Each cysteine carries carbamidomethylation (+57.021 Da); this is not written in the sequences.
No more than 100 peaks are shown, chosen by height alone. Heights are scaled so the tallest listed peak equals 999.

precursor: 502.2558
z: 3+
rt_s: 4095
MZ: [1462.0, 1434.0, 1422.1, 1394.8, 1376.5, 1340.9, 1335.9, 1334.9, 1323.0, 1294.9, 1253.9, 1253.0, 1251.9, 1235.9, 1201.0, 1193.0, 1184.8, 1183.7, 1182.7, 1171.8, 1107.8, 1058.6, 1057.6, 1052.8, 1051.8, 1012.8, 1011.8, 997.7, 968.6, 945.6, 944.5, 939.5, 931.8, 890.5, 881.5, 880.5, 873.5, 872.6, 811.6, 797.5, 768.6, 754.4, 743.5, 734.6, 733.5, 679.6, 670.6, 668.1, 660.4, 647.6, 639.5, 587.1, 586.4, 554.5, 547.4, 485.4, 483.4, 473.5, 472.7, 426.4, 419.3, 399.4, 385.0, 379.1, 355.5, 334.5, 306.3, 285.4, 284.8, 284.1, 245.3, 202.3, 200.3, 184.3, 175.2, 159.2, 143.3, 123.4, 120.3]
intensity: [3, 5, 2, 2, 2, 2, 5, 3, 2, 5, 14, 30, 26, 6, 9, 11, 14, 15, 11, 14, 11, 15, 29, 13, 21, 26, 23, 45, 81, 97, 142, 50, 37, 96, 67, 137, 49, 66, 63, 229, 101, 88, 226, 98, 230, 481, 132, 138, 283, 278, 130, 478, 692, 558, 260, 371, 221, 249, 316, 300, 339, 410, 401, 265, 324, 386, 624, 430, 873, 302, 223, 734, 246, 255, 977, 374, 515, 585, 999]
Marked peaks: 120.3 (imm. F) | 159.2 (imm. W) | 175.2 (y1) | 306.3 (a2) | 334.5 (b2) | 399.4 (y6++) | 419.3 (y3) | 472.7 (y7++) | 547.4 (y4) | 586.4 (y9++) | 660.4 (y5) | 679.6 (y10++) | 797.5 (y6) | 944.5 (y7) | 945.6 (y7 M+1) | 1057.6 (y8) | 1058.6 (y8 M+1) | 1171.8 (y9) | 1183.7 (b9) | 1184.8 (b9 M+1)
Best candidate: FWNLFHLQPM[+15.9949]R
Confidence: moderate
Close rivals: FWNIFHLQPM[+15.9949]R, very weak
Neutral mass: 1503.746 Da

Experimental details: Material from Arabidopsis thaliana was analysed. The sample: material: seedlings; time: 10 days old. Peptides were produced with trypsin as the protease. MS used: Orbitrap Fusion. Expect fragment mass errors of up to 0.5 m/z.